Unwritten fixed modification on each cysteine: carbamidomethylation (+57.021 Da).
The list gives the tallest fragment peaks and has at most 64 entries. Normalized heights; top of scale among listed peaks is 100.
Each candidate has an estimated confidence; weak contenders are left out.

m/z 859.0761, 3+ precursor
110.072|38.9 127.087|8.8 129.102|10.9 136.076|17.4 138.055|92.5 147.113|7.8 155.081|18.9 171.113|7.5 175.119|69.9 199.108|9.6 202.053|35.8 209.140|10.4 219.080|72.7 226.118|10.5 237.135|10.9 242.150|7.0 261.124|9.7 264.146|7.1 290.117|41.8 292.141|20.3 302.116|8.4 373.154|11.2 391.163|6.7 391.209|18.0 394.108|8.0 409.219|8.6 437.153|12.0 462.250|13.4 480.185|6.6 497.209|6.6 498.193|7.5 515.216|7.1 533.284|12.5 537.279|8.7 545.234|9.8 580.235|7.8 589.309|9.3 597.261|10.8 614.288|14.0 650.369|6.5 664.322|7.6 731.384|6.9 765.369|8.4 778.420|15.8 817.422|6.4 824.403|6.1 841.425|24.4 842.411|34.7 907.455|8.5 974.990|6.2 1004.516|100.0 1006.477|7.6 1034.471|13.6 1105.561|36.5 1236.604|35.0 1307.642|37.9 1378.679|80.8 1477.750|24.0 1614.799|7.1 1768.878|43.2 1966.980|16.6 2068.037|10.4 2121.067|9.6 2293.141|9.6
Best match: AM[+15.9949]AM[+15.9949]ATPTPGHVAAMTPEQLQAYR 99%
Formula: C109H175N31O35S3; Calculated mass: 2574.2029 Da; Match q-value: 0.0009; Stretches of unproven order: A1-M2, P7-T8, P9-G10, Q19-L20, A22-Y23
Explained peaks:
imm. H 110.072
imm. Y 136.076
b2-CH4SO 155.081
internal-VA 171.113
y1 175.119
internal-TP 199.108
internal-HV-CO 209.140
b2 219.080
b3-CH4SO 226.118
internal-HV 237.135
internal-QL 242.150
b3 290.117
internal-PGH 292.141
b4-CH4SO 373.154
internal-AM[+15.9949]AT 391.163
y3-H2O 391.209
y3 409.219
b4 437.153
internal-PGHVA 462.250
internal-PGHVAA 533.284
y4 537.279
internal-PTPGHV 589.309
y6 778.420
y7 907.455
y18-H2O++ 974.990
y8 1004.516
b11-CH4SO 1034.471
y9 1105.561
y10 1236.604
y11 1307.642
y12 1378.679
y13 1477.750
y14 1614.799
y16 1768.878
y18 1966.980
y19 2068.037
y20-H2O 2121.067
y22-CH4SO 2293.141

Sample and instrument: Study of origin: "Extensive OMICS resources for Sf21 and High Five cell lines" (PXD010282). Species in the dataset: Spodoptera frugiperda and Trichoplusia ni. The sample: strain: Sf21; material: cells; extract: tryptic peptides, high pH reversed-phase prefractionated; method: MaxQuant Andromeda peak list, HCD FTMS. Digest: trypsin. The peak lists were processed by MaxQuant, which moves fragments of known charge to their 1+ m/z.